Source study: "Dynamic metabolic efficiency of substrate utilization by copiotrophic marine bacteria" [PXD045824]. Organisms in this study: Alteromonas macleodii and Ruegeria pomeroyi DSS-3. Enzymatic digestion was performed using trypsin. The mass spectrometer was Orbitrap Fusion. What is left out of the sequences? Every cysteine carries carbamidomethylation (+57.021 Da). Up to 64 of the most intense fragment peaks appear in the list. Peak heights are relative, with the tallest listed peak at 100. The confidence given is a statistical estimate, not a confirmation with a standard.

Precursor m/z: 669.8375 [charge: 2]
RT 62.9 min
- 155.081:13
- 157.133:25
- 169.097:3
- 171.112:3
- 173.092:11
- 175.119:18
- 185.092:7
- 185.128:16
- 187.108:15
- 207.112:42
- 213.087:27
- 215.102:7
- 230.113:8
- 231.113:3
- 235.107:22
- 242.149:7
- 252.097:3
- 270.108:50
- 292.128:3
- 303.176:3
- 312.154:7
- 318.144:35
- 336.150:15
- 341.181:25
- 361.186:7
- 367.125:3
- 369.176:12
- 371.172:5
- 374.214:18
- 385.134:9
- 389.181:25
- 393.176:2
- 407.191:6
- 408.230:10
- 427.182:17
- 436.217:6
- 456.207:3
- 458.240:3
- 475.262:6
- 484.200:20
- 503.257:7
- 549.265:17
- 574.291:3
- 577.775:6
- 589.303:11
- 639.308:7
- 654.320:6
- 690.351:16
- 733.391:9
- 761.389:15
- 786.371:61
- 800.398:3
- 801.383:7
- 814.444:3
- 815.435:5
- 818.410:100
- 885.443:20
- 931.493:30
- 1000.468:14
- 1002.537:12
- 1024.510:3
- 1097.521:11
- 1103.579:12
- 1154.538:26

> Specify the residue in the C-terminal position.
Arginine, written R.

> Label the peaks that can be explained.
175.119 [y1 +R], 303.176 [y2 +Q], 374.214 [y3 +A], 503.257 [y4 +E], 574.291 [y5 +A], 786.371 [y7 +DP], 885.443 [y8 +V], 1000.468 [y9 +D], 1097.521 [y10 +P], 549.265 [y10^2+], 1154.538 [y11 +G], 577.775 [y11^2+], 185.128 [b2 +AL], 242.149 [b3 +G], 654.320 [y6-17], 436.217 [b5-18], 818.410 [b9-18], 157.133 [a2], 270.108 [internal GPD], 312.154 [internal PDV], 369.176 [internal GPDV], 427.182 [internal PDVD]

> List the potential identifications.
ALGPDVDPAEAQR, 99%
Likely interfering peptide: SFTALGATNTQAR (2+), giving 235.107 [b2], 407.191 [b4], 475.262 [y4], 589.303 [y5], 690.351 [y6], 761.389 [y7], 931.493 [y9], 1002.537 [y10], 1103.579 [y11]